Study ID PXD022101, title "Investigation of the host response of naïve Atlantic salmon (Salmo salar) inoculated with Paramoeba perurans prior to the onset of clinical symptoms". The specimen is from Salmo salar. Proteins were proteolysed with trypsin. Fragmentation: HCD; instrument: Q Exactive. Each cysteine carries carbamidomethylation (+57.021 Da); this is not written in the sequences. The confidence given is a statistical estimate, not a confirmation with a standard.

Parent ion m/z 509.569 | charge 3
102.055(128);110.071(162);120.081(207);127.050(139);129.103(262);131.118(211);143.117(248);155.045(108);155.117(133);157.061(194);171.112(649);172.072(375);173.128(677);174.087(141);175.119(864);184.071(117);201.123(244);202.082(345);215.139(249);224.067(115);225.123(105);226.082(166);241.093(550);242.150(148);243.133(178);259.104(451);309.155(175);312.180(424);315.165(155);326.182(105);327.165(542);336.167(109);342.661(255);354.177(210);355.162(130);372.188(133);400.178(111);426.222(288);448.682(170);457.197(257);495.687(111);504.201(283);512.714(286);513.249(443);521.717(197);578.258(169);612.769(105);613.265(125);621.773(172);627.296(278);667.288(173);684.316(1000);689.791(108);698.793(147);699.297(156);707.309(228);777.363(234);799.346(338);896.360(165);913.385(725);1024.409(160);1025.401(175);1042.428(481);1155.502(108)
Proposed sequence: IGNSLENDGNSNHR [secure]
Modifications: none; Formula: C59H95N23O25; Theoretical neutral mass: 1525.6869 Da; Bond coverage: 13 of 13; Species: Salmo salar; Precursor neutral mass: 1525.685 Da; Stretches of unproven order: none
Fragment matches: y6 = 684.316 | y1 = 175.119 | y8 = 913.385 | SL-28 internal = 173.128 | b2 = 171.112 | GNS-18 internal = 241.093 | y9 = 1042.428 | GNS internal = 259.104 | y4 = 513.249 | y2 = 312.180 | GN internal = 172.072 | NS internal = 202.082 | y7 = 799.346 | y3 = 426.222 | y9-18^2 = 512.714 | y5 = 627.296 | y8^2 = 457.197 | y6^2 = 342.661 | LE-28 internal = 215.139 | a2 = 143.117 | SL internal = 201.123 | y13^2 = 707.309 | b4-18 = 354.177 | y9^2 = 521.717 | LE internal = 243.133 | y9-17 = 1025.401 | y6-17 = 667.288 | y11^2 = 621.773 | y8-17^2 = 448.682 | y10^2 = 578.258 | y8-17 = 896.360 | Imm-H = 110.071 | y9-18 = 1024.409 | y13-17^2 M+1 = 699.297 | NSL internal = 315.165 | y13-17^2 = 698.793 | NS-28 internal = 174.087 | b4 = 372.188 | b4-17 = 355.162 | Imm-E = 102.055 | y11-17^2 = 613.265 | NS-18 internal = 184.071 | y7^2 = 400.178 | y10 = 1155.502 | LE-18 internal = 225.123 | y11-18^2 = 612.769